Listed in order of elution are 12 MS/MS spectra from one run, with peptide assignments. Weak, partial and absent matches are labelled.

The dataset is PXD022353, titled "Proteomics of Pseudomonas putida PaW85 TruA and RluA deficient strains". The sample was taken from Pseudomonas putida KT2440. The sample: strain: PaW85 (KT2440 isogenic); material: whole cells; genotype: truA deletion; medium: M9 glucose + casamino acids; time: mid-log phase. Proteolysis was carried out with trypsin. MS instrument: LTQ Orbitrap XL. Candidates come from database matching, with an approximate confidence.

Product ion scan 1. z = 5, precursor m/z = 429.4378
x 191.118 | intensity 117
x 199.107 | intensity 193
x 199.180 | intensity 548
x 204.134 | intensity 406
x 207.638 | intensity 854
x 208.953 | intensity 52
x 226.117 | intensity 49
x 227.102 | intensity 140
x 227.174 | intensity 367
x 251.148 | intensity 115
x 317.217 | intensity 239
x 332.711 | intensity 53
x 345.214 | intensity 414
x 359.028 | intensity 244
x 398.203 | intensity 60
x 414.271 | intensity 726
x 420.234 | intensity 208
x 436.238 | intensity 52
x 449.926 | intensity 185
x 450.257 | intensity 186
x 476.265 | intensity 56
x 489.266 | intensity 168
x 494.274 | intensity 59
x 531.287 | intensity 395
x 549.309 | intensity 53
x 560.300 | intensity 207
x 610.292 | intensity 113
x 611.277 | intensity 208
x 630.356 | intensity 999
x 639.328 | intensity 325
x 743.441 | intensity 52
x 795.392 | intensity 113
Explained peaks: 204.134 is y2 +GK, 317.217 is y3 +L, 414.271 is y4 +P, 207.638 is y4++, 332.711 is y6++ +IH, 449.926 is y12+++, 611.277 is b5, 795.392 is b7 +LA, 398.203 is b7++, 531.287 is b14+++, 226.117 is b2-H2O, 227.102 is b2-NH3, 251.148 is int HL, 494.274 is int KDIH, 450.257 is y12+++ isotope
Peptide: DKETHLAPETLKDIHPLGK picked at isotope +1 - probable, 90%
Explained intensity: 48% | Bond coverage: 7 of 18 | Protein's organism: Pseudomonas putida | Order not shown by the fragments: D1-H5, L6-A7, P8-D13, G18-K19

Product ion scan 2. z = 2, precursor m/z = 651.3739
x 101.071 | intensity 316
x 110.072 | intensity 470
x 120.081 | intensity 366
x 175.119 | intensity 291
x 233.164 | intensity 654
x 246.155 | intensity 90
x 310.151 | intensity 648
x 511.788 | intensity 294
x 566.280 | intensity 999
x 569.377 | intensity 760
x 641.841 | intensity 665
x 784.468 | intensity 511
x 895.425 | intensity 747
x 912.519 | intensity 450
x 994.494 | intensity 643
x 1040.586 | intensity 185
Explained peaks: 175.119 is y1 +R, 246.155 is y2 +A, 569.377 is y5 +PLI, 784.468 is y7 +SQ, 912.519 is y8 +Q, 1040.586 is y9 +Q, 511.788 is y9-H2O++, 233.164 is a2, 101.071 is imm(Q), 120.081 is imm(F)
Peptide: FLQQSQPLIAR picked at isotope +1 - confident, 99%
Explained intensity: 48% | Bond coverage: 6 of 10 | Protein's organism: Pseudomonas putida | Order not shown by the fragments: F1-L2, S5-Q6, P7-I9

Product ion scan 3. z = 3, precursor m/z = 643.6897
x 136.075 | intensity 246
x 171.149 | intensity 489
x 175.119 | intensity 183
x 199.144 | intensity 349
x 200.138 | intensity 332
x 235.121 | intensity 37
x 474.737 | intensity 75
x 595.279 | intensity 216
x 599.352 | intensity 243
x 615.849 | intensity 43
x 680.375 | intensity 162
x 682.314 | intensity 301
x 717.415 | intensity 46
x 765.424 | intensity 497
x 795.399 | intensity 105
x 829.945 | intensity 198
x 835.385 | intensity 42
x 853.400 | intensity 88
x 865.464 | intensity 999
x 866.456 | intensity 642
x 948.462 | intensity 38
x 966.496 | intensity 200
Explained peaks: 175.119 is y1 +R, 615.849 is y10++, 680.375 is y11++ +E, 765.424 is y13++ +GI, 829.945 is y14++ +E, 865.464 is y15++ +A, 199.144 is b2 +VV, 171.149 is a2
Peptide: VVAEGIETPEQLAFLRR picked at isotope +1 - probable, 90%
Explained intensity: 53% | Bond coverage: 6 of 16 | Protein's organism: Pseudomonas putida | Order not shown by the fragments: G5-I6, T8-R16

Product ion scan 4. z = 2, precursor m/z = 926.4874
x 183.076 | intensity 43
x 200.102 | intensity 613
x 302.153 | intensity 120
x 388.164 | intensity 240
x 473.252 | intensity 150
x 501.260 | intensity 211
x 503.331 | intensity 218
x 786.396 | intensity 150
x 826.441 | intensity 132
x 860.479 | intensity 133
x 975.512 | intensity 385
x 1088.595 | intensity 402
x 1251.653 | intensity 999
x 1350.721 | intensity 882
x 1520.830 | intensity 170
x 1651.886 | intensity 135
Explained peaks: 503.331 is y4, 860.479 is y7 +EID, 975.512 is y8 +D, 1088.595 is y9 +I, 1251.653 is y10 +Y, 1350.721 is y11 +V, 1520.830 is y13 +GI, 1651.886 is y14 +M, 826.441 is y14++, 200.102 is b2 +AQ, 388.164 is b4 +MG, 183.076 is b2-NH3, 786.396 is b14-H2O++, 302.153 is int MGI
Peptide: AQMGIVYIDEIDKISR picked at isotope +1 - confident, 99%
Explained intensity: 93% | Bond coverage: 9 of 15 | Protein's organism: Pseudomonas putida | Order not shown by the fragments: A1-Q2, E10-D12, K13-R16

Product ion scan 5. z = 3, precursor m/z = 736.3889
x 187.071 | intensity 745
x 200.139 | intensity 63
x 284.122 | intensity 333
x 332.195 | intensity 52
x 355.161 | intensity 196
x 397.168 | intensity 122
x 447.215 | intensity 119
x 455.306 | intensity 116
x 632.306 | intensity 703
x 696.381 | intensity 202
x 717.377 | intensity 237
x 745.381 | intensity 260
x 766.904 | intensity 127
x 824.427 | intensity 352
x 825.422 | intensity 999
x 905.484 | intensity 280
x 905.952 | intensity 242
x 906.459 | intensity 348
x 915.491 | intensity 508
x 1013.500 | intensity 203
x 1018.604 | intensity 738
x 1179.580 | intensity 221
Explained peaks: 332.195 is y4, 447.215 is y5 +N(deam), 632.306 is y7 +GQ, 745.381 is y8 +I, 915.491 is y10 +GI, 696.381 is b6, 825.422 is b7 +E, 1179.580 is b11, 187.071 is int GE, 284.122 is int EPG, 355.161 is int PGEA
Peptide: HINFAIEPGEAIGIIGQN(deam)GAGK - probable, 85%; none of these - unlikely, 15%
Explained intensity: 61% | Bond coverage: 8 of 21 | Protein's organism: Pseudomonas putida | Order not shown by the fragments: H1-I6, P8-A11, G13-I14, G16-Q17, G19-K22

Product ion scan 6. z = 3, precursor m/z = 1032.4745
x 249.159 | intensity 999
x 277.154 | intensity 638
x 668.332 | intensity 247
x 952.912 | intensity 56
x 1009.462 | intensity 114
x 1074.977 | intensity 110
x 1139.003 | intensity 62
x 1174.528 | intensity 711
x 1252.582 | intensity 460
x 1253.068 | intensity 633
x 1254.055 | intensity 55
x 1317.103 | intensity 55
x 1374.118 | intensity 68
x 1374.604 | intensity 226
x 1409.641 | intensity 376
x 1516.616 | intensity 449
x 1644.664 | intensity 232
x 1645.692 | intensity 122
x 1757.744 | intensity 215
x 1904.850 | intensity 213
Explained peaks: 668.332 is y5, 1516.616 is y12, 1644.664 is y13 +Q, 1757.744 is y14 +L, 1904.850 is y15 +F, 952.912 is y15++, 1009.462 is y16++ +L, 1074.977 is y17++ +M, 1139.003 is y18++ +Q, 1174.528 is y19++ +A, 1252.582 is y21++ +GV, 1317.103 is y22++ +E, 1374.118 is y23++ +N, 1409.641 is y24++ +A, 277.154 is b2 +IY, 249.159 is a2
Peptide: IYANEGVAQMLFLQSDEEC(cam)EVSYKDR picked at isotope +1 - probable, 95%
Explained intensity: 83% | Bond coverage: 13 of 25 | Protein's organism: Pseudomonas putida | Order not shown by the fragments: I1-Y2, G6-V7, S15-V21, S22-R26

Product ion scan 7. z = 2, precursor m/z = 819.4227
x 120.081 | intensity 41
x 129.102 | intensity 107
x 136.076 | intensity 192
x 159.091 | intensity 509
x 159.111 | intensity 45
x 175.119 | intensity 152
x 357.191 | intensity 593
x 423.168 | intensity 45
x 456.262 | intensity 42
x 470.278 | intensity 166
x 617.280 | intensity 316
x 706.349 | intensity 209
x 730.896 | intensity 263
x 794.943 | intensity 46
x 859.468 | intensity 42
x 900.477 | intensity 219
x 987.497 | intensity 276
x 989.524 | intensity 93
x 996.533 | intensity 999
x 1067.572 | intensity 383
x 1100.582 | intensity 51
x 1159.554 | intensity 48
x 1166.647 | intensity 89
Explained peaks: 175.119 is y1 +R, 617.280 is y5, 987.497 is y9, 1100.582 is y10 +L, 423.168 is b3 +YMQ, 136.076 is imm(Y)
Peptide: YMQLLSGLLPANC(cam)R picked at isotope +2 - probable, 90%
Explained intensity: 21% | Bond coverage: 5 of 13 | Protein's organism: Pseudomonas putida | Order not shown by the fragments: Y1-Q3, S6-L9, P10-C13

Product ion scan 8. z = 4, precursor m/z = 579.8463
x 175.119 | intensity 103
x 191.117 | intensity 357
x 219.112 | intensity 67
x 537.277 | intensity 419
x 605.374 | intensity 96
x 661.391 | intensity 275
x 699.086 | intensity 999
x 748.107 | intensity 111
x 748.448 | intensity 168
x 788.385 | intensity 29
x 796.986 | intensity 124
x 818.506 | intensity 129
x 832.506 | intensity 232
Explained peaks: 175.119 is y1 +R, 537.277 is y4 +SQF, 661.391 is y18+++, 699.086 is y19+++ +L, 748.107 is y20+++ +F, 219.112 is b2 +AF, 796.986 is b15++, 832.506 is b16++ +A, 191.117 is a2
Peptide: AFLIRDGLLLRPLGGALSQFR picked at isotope +3 - probable, 90%
Explained intensity: 86% | Bond coverage: 7 of 20 | Protein's organism: Pseudomonas putida | Order not shown by the fragments: I4-G15, S18-F20

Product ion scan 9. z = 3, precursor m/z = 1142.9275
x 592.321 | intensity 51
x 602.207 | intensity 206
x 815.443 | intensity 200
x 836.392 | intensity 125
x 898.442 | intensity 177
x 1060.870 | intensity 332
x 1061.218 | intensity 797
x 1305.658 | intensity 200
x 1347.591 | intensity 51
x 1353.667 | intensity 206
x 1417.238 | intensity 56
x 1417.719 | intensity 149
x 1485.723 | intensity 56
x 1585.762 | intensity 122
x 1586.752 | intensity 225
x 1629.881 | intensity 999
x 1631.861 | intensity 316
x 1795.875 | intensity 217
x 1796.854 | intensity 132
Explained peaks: 836.392 is y7, 1305.658 is y11, 1629.881 is y14 +PVK, 815.443 is y14++, 1417.238 is y24++, 1485.723 is y25++ +H, 592.321 is b5, 1585.762 is b13, 1795.875 is b15 +PI, 898.442 is b15++, 1586.752 is b13 isotope
Peptide: LMPLHKDLFC(cam)ESNPIPVKWALVEMGLMQK picked at isotope +2 - possible, 60%; none of these - possible, 40%

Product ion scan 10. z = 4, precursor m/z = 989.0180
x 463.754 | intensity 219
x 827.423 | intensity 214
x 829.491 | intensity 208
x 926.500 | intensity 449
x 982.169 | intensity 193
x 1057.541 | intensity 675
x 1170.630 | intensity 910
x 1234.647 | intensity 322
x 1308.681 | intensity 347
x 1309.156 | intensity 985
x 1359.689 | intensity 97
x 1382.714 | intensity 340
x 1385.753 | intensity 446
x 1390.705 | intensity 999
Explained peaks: 829.491 is y7, 1385.753 is y13, 1234.647 is y23++, 1390.705 is y26++ +PNT, 827.423 is b9, 926.500 is b10 +V, 463.754 is b10++, 1057.541 is b11 +M, 1170.630 is b12 +L
Peptide: GIGRGDTVAVMLPNTPTMLEAHFGVPMTGAVLNTLNVR picked at isotope +3 - possible, 55%; none of these - possible, 45%

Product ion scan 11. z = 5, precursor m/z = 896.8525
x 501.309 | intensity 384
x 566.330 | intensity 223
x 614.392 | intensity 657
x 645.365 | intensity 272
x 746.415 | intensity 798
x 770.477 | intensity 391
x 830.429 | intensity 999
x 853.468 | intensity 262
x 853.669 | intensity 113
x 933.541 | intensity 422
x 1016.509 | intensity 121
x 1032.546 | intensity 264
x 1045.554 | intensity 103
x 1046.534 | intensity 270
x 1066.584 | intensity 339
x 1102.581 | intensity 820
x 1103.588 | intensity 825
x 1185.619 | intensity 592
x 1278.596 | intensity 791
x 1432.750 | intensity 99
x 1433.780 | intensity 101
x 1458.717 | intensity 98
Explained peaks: 501.309 is y4, 614.392 is y5 +L, 770.477 is y7 +GV, 933.541 is y8 +Y, 1432.750 is y12, 1185.619 is b23++, 1458.717 is b27++, 1016.509 is b28+++ +M, 1045.554 is y9-NH3, 830.429 is y14-H2O++
Peptide: TVAGTLLN(deam)KPGGYISNDRFPPGLWMDNMPSWEYGVLVQVR picked at isotope +1 - unlikely, 25%; TVAGTLLNKPGGYISN(deam)DRFPPGLWMDNMPSWEYGVLVQVR picked at isotope +1 - unlikely, 20%; TVAGTLLNKPGGYISNDRFPPGLWMDNMPSWEYGVLVQVR picked at isotope +2 - unlikely, 10%; TVAGTLLNKPGGYISNDRFPPGLWMDN(deam)MPSWEYGVLVQVR picked at isotope +1 - unlikely, 5%; none of these - possible, 40%
Deamidation and a 13C precursor both add about 1 Da.

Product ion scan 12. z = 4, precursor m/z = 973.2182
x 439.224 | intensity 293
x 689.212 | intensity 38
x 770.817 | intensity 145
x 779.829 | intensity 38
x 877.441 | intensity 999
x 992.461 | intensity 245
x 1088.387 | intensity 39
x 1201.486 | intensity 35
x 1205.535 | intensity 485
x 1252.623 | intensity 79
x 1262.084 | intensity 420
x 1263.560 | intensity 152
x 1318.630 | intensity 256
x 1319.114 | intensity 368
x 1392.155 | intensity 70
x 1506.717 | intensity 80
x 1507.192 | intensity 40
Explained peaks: 877.441 is y8, 439.224 is y8++, 992.461 is y9 +D, 1252.623 is y11 +FI, 1205.535 is b20++, 1262.084 is b21++ +L, 1318.630 is b22++ +I, 1392.155 is b23++ +F
Peptide: NRLEQSDVMTWLEGNRDSYDLIFIDPPTFSNSK picked at isotope +2 - possible, 50%; NRLEQSDVM(ox)AWLEANRDSYDLIFIDPPTFSNSK picked at isotope +2 - unlikely, 10%; none of these - possible, 40%
More than one peptide fits the precursor and some of the fragments.